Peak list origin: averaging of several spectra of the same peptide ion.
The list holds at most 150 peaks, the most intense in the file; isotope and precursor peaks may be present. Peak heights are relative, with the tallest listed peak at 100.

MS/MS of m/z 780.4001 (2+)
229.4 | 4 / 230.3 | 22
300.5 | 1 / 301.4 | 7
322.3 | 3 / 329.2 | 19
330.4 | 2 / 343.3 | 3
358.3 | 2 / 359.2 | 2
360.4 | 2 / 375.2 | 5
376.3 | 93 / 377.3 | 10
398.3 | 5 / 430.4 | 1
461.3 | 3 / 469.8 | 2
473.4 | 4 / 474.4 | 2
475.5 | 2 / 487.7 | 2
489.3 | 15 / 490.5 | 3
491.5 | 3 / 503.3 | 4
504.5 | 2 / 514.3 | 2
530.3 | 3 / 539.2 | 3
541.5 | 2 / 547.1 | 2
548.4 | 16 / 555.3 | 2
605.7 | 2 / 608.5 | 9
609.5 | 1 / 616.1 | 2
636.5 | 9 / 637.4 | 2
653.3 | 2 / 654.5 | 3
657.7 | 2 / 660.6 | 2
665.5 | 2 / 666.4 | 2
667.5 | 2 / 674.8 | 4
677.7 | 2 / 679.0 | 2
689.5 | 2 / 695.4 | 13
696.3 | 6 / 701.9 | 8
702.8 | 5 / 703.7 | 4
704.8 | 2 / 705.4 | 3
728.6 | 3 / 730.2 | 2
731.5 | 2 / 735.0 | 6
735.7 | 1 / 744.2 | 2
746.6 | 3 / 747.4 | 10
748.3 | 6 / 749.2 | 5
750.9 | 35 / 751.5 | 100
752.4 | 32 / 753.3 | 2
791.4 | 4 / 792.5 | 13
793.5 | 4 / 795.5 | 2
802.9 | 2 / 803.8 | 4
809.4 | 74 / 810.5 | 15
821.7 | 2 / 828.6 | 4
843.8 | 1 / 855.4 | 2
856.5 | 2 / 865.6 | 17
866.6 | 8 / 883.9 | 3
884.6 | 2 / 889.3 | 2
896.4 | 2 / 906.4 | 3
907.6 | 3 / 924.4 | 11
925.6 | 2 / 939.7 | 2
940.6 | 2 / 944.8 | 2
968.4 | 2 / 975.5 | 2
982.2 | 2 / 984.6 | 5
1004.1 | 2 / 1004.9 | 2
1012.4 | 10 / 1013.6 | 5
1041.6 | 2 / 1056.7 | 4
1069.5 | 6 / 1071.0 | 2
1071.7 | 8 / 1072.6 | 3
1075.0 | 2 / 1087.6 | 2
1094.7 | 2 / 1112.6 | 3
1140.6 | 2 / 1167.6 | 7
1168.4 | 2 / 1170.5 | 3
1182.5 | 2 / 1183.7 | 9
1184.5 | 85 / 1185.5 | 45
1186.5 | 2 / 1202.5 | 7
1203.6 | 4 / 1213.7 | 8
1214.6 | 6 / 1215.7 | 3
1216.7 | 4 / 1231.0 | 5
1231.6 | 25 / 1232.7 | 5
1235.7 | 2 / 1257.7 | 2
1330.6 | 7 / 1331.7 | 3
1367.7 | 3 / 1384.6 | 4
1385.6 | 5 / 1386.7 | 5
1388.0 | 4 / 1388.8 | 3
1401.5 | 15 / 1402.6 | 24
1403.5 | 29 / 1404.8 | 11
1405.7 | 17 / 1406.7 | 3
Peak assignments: 376.3: y1 | 491.5: y2 | 548.4: y3 | 695.4: y4 | 809.4: y5 | 924.4: y6 | 1071.7: y7 | 1231.6: y8 | 329.2: b1 | 489.3: b2 | 636.5: b3 | 751.5: b4 | 865.6: b5 | 1012.4: b6 | 1069.5: b7 | 1184.5: b8 | 358.3: y1-H2O | 530.3: y3-H2O | 791.4: y5-H2O | 792.5: y5-NH3 | 906.4: y6-H2O | 1213.7: y8-H2O | 1167.6: b8-NH3 | 301.4: a1 | 461.3: a2 | 608.5: a3 | 377.3: y1 iso1 | 637.4: b3 iso1 | 696.3: y4 iso1 | 752.4: b4 iso1 | 793.5: y5-NH3 iso1 | 810.5: y5 iso1 | 866.6: b5 iso1 | 925.6: y6 iso1 | 1072.6: y7 iso1 | 1168.4: b8-NH3 iso1 | 1185.5: b8 iso1 | 1232.7: y8 iso1
Candidate sequences:
  (tmt)-VC(cam)FDNFGDK(tmt) (prob. 99%)
Modified residues: a TMT 6/10/11-plex tag on the N-terminus, carbamidomethylation on C2 and a TMT 6/10/11-plex tag on K9 | Share of listed intensity explained: 60% | Bonds covered: 8 of 8 | Order taken from the database: none

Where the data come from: Species of origin: Zea mays. The spectra were recorded with CID fragmentation. Fragment masses are of low resolution, good to about 0.5 m/z.